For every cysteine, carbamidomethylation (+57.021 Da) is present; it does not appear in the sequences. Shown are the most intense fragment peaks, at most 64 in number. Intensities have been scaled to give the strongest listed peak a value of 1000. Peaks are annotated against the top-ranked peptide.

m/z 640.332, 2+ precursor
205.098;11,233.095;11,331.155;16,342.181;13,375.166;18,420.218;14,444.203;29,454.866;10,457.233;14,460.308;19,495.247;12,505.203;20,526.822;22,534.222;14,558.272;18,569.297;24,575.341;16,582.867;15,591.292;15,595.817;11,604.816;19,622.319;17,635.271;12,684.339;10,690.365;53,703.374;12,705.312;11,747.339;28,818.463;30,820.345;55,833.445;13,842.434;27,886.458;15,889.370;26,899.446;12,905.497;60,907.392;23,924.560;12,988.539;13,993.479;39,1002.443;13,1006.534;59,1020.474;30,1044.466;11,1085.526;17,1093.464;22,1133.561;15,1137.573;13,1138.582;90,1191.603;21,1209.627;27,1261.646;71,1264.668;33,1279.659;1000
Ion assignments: 460.308 = y4, 575.341 = y5, 690.365 = y6, 818.463 = y7, 905.497 = y8, 1006.534 = y9, 1137.573 = y10, 569.297 = y10++, 604.816 = y11++, 375.166 = b4, 705.312 = b7, 820.345 = b8, 907.392 = b9, 1020.474 = b10, 1133.561 = b11, 988.539 = y9-H2O, 1191.603 = y11-NH3, 595.817 = y11-H2O++, 889.370 = b9-H2O, 1002.443 = b10-H2O, 558.272 = b11-H2O++, 1279.659 = parent
Call: AAMTSKDDSILK 0.99
Calculated mass: 1278.6490 Da
Explained intensity: 69%
Precursor neutral mass: 1278.649 Da
Order not fixed by the main ion series: none

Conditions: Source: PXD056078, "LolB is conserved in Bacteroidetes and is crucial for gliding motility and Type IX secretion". Species sampled: Flavobacterium johnsoniae. Peptides were generated by digestion with trypsin. Instrument of acquisition: timsTOF Pro.